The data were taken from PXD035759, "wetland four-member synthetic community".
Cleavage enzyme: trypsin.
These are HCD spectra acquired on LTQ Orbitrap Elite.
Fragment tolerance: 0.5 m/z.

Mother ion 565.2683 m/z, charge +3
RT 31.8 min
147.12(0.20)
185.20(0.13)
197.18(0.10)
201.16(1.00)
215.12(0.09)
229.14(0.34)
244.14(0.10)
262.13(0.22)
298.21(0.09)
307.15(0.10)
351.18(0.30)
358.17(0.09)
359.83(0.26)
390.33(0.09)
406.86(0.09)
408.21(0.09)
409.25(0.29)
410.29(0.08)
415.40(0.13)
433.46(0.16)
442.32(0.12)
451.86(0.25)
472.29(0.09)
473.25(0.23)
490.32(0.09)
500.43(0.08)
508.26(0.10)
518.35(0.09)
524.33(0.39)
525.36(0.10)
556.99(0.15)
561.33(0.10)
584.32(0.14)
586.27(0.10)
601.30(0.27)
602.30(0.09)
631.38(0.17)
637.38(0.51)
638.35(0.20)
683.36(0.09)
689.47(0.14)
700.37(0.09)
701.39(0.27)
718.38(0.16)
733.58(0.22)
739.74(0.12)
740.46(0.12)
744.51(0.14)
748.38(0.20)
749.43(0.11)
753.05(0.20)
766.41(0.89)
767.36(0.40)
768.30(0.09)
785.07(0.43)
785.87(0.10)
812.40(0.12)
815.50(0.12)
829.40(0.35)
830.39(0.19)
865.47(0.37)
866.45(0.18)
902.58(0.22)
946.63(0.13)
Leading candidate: DIKDNDQVEIDFDK (confident, 99%)
Modifications: none; Calculated mass: 1692.7843 Da; Backbone bonds with an ion: 11 of 13; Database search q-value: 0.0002; Organism: Ruminiclostridium cellulolyticum; Neutral mass: 1692.783 Da
Identified fragments: 147.12: y1; 201.16: a2; 229.14: b2; 244.14: y2-H2O; 262.13: y2; 351.18: b6++; 409.25: y3; 410.29: y3 isotope; 415.40: b7++; 433.46: y7++; 472.29: b4; 524.33: y4; 525.36: y4 isotope; 586.27: b5; 637.38: y5; 638.35: y5 isotope; 683.36: b6-H2O; 701.39: b6; 733.58: y12++; 748.38: y6-H2O; 749.43: y6-H2O isotope; 766.41: y6; 767.36: y6 isotope; 829.40: b7; 830.39: b7 isotope; 865.47: y7; 866.45: y7 isotope